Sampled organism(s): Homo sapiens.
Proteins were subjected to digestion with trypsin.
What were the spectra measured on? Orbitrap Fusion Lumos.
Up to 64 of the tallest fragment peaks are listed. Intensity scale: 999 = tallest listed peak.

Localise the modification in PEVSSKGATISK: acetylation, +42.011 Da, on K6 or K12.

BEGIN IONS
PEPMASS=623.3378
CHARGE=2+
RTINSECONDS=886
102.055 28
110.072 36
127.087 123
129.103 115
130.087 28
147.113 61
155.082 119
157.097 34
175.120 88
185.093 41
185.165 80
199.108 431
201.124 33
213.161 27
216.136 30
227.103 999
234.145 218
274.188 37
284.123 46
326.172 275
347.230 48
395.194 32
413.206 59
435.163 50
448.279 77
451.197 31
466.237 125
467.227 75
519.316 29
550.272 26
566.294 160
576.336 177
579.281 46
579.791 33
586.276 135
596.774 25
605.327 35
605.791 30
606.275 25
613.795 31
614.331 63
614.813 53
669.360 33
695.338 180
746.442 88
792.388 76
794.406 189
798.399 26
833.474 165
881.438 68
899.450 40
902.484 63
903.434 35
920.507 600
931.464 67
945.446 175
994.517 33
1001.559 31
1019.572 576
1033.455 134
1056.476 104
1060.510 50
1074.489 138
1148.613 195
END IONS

So it is K6: PEVSSK[Acetyl]GATISK. y2 at 234.145, y4 at 448.279 and y6 at 576.336 can be matched with the modification on K6, but not with it on K12.

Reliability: 90%
Fragment assignments: 102.055 -> imm(E), 129.103 -> y1-H2O, 130.087 -> y1-NH3, 147.113 -> y1, 199.108 -> a2, 201.124 -> int IS, 216.136 -> y2-H2O, 227.103 -> b2, 234.145 -> y2, 326.172 -> b3, 347.230 -> y3, 395.194 -> b4-H2O, 413.206 -> b4, 448.279 -> y4, 519.316 -> y5, 566.294 -> y11-NH3^2+, 576.336 -> y6, 614.331 -> prec-H2O^2+, 746.442 -> y7, 798.399 -> b8, 833.474 -> y8, 881.438 -> b9-H2O, 899.450 -> b9, 920.507 -> y9, 994.517 -> b10-H2O, 1001.559 -> y10-H2O, 1019.572 -> y10, 1148.613 -> y11